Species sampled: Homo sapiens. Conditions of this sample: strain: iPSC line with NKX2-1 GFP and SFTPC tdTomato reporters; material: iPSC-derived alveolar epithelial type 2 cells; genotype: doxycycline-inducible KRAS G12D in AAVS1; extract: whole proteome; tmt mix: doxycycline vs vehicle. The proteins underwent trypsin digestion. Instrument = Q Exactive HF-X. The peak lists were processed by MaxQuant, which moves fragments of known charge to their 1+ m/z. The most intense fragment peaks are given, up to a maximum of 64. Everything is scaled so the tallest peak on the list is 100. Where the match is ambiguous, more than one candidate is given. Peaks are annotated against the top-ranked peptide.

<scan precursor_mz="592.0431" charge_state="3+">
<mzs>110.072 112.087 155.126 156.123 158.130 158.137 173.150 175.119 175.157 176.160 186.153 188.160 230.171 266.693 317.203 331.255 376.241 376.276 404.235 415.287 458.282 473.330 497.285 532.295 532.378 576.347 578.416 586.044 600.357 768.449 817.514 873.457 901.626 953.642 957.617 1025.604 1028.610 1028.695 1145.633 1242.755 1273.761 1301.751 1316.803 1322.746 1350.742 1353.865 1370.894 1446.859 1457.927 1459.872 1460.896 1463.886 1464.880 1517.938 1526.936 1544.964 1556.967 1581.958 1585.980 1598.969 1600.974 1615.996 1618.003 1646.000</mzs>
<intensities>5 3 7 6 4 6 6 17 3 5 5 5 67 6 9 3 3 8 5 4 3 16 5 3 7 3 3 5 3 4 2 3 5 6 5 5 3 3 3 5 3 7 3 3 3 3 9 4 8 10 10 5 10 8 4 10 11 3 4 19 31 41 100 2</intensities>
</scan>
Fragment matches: 175.119 -> y1; 532.378 -> y2; 266.693 -> y2 2+; 817.514 -> y5; 1370.894 -> y8; 1457.927 -> y9; 317.203 -> b1; 404.235 -> b2; 600.357 -> b4; 957.617 -> b5; 1242.755 -> b8; 1353.865 -> y8-NH3; 376.241 -> a2; 586.044 -> precursor-H2O 3+; 112.087 -> Imm-R-NH3; 230.171 -> intact tag
Sequence: (tmt)-SSPVK(tmt)VGEK(tmt)R
Confidence: near certain, 99%
Mods: a TMT 6/10/11-plex tag on the N-terminus, a TMT 6/10/11-plex tag on K5 and a TMT 6/10/11-plex tag on K9
Formula: C70[13C]12H143N18[15N]3O21
Intensity explained: 27%
From protein: DNA ligase 3 (LIG3, P49916)
Position in protein: 912-921
Measured neutral mass: 1773.107 Da